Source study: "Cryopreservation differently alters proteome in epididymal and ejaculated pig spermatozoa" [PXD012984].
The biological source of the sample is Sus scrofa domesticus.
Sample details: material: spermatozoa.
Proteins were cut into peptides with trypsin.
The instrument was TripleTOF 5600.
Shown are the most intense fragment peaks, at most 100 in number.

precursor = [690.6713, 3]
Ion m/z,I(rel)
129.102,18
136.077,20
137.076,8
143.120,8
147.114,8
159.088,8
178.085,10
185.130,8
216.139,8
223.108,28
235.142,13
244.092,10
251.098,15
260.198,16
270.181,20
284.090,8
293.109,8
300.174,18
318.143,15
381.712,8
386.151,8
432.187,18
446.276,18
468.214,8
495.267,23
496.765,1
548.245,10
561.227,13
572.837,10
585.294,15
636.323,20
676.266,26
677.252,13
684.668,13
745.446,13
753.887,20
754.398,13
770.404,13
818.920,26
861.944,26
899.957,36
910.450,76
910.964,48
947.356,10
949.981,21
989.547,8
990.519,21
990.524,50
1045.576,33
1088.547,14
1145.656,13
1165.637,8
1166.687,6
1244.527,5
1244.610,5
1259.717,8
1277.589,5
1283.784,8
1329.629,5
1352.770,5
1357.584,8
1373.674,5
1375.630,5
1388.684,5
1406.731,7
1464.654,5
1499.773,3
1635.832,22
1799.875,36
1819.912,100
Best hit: YSPGYNEDVGDKWIWLK
Match probability: 0.99
Chemical formula: C98H136N22O28
Calculated mass: 2068.9894 Da
Precursor error: +1.3 ppm
Matched intensity: 40%
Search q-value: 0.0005
Labelled peaks: 147.11 (y1) | 260.20 (y2) | 446.28 (y3) | 745.45 (y5) | 1045.58 (y8) | 572.84 (y9++) | 861.94 (y14++) | 1819.91 (y15) | 910.45 (y15++) | 636.32 (y16+++) | 251.10 (b2) | 129.10 (y1-H2O) | 223.11 (a2) | 684.67 (precursor-H2O+++) | 432.19 (internal-PGYN) | 676.27 (internal-PGYNED) | 136.08 (imm Y)